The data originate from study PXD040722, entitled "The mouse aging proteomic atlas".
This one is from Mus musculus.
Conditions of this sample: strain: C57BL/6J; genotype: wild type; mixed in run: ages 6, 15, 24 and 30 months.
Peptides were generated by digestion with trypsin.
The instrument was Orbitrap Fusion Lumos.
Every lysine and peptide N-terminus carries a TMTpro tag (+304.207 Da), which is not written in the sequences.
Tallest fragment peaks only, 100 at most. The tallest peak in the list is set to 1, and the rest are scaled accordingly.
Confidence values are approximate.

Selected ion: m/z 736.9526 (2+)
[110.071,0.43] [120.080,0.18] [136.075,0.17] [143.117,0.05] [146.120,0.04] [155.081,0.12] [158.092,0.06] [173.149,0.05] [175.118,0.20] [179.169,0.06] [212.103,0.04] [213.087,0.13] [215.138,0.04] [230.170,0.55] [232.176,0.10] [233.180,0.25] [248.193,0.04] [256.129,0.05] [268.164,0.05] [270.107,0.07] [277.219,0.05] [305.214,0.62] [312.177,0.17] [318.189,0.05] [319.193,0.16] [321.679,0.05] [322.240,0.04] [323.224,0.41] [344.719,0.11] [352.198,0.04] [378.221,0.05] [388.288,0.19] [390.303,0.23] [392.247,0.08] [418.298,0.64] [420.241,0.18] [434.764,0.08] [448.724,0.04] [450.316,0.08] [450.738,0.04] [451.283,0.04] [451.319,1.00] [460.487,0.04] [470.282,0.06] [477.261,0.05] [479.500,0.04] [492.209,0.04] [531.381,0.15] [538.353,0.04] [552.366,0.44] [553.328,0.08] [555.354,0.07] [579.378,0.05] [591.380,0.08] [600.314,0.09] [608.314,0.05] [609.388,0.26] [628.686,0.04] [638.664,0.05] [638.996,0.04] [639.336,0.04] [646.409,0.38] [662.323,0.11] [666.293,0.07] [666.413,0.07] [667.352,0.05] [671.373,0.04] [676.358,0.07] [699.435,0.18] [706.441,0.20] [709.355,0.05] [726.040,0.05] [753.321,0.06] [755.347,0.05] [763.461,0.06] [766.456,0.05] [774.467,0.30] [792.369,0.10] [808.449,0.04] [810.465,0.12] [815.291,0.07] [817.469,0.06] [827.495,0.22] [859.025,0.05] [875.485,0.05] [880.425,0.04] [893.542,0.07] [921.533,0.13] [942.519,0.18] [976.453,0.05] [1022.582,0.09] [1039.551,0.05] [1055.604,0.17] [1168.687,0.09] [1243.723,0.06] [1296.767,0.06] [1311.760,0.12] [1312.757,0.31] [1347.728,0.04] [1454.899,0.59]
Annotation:
y1: 451.319
y2: 552.366
y3: 699.435
y4: 827.495
y5: 942.519
y6: 1055.604
b1: 418.298
b2: 531.381
b3: 646.409
b4: 774.467
b5: 921.533
b6: 1022.582
y4-NH3: 810.465
a1: 390.303
a5: 893.542
internal DQFT: 492.209
imm. F: 120.080
tag ion: 305.214
Ranking:
1. LLDQFTK | 0.99
Modified residues: only the fixed ones | Molecular formula: C56[13C]14H115N11[15N]4O18 | Calculated monoisotopic mass: 1471.8896 Da | Precursor mass error: +0.7 ppm | Matched intensity: 39% | Cleavages seen: 6 of 6 | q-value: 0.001 | Protein: EvC complex member EVC (Evc, P57680) | Position in protein: 862-868 | Stretches of unproven order: none